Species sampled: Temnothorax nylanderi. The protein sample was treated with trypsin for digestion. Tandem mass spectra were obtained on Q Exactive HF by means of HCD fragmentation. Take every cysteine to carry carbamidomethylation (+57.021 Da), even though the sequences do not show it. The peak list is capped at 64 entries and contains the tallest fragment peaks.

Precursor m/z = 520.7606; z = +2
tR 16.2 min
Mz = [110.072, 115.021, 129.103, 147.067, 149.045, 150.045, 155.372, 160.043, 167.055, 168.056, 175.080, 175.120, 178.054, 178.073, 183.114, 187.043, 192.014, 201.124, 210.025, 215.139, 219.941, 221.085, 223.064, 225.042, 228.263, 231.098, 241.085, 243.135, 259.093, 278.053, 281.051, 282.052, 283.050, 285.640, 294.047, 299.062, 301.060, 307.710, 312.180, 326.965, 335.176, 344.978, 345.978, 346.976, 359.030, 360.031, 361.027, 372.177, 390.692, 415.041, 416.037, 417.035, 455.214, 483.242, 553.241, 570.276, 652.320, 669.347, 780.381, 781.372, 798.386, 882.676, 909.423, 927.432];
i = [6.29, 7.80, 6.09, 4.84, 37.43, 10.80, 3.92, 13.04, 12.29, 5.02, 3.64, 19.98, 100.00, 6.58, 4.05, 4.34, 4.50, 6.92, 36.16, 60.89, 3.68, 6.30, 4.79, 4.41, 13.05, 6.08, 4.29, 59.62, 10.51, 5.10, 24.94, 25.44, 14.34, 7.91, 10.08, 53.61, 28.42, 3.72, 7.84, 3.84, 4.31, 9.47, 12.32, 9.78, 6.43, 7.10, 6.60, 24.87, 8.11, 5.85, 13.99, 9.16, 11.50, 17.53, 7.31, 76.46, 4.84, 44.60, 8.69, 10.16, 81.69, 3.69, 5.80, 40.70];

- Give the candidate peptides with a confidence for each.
  1. IEEVSGNHR | 99%

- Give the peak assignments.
  110.072: H immonium, 175.120: y1, 215.139: a2, 231.098: int. EE-28, 241.085: int. EE-18, 243.135: b2, 259.093: int. EE, 285.640: y5^2+, 312.180: y2, 335.176: y6^2+, 372.177: b3, 390.692: y7-18^2+, 455.214: y8-18^2+, 483.242: y4, 570.276: y5, 652.320: y6-17, 669.347: y6, 780.381: y7-18, 798.386: y7, 909.423: y8-18, 927.432: y8

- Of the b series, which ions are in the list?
  b2 and b3.

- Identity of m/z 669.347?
  m/z 669.347 is assigned as y6, that is, the last 6 residues (VSGNHR), charge 1+.